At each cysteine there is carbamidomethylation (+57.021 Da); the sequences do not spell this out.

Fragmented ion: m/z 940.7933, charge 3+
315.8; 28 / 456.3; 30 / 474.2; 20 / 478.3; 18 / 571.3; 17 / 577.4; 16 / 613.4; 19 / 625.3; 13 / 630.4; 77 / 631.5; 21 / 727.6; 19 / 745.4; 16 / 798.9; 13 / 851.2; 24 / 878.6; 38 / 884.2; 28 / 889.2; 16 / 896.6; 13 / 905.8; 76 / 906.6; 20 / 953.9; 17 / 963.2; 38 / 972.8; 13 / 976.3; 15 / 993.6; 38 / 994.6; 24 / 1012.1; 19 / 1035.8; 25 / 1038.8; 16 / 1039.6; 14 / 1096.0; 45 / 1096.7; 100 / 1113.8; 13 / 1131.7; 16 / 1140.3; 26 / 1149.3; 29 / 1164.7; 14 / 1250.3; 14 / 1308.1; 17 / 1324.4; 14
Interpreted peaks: y6 = 630.4, y6++ = 315.8, y7 +N[+0.9840] = 745.4, y25+++ = 851.2, b6 = 577.4, b9 +GED = 878.6, b10 +D = 993.6, b21++ = 1038.8, b22++ +N[+0.9840] = 1096.0, y6-NH3 = 613.4, y18-H2O++ = 905.8, y19-H2O++ = 963.2, y22-H2O++ = 1113.8, y23-H2O++ = 1149.3, y6 iso1 = 631.5, b10 iso1 = 994.6
Likeliest peptide: AVVVHAGEDDLGRGGNQASLEN[+0.9840]GNAGRR
Posterior probability: 0.60
Runners-up: nothing close

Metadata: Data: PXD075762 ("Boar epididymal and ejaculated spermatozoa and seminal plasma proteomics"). Material from Sus scrofa domesticus was analysed. Experimental condition: strain: Pietrain; material: epididymal spermatozoa; health: mature fertile; fraction: gel band 14; extract: SDS extraction, SDS-PAGE in-gel tryptic digest. Cleavage enzyme: trypsin. Fragment spectra were generated by CID and measured on LTQ Orbitrap Velos. Fragment tolerance: 0.5 m/z.